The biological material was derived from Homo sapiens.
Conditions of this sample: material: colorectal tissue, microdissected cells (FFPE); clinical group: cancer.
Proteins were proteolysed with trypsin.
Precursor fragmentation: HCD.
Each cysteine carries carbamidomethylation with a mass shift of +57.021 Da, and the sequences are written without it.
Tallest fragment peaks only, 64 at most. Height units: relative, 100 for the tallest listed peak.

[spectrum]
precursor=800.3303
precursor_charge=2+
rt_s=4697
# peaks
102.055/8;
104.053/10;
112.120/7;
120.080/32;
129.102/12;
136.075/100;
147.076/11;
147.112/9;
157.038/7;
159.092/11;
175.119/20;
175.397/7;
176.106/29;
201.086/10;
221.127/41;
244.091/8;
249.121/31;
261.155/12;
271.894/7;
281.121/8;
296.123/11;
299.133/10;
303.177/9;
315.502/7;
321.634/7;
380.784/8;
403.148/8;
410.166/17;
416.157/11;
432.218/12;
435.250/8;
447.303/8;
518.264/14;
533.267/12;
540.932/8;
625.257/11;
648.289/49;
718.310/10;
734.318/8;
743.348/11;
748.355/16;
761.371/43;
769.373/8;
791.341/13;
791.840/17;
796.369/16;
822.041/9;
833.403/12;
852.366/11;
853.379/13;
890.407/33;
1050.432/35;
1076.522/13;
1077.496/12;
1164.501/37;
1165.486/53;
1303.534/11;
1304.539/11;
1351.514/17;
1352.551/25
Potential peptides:
  FTGEDCELDTEAGR (confident, 99%)
Mods: only the fixed ones | Monoisotopic mass: 1598.6519 Da | Precursor mass error: -3.6 ppm | Explained intensity: 42% | Protein match: Cadherin EGF LAG seven-pass G-type receptor 3 (CELSR3, Q9NYQ7) | Protein positions: 1465-1478 | Protein's organism: Homo sapiens | Order not fixed by the main ion series: F1-T2, G3-E4, A12-G13
Fragment annotation: E immonium at 102.055 | F immonium at 120.080 | y1 at 175.119 | a2 at 221.127 | b2 at 249.121 | y3 at 303.177 | y4 at 432.218 | y5 at 533.267 | y6 at 648.289 | y7 at 761.371 | prec-H2O²⁺ at 791.341 | prec-H2O²⁺ isotope at 791.840 | y8 at 890.407 | y9 at 1050.432 | y10 at 1165.486 | y12 at 1351.514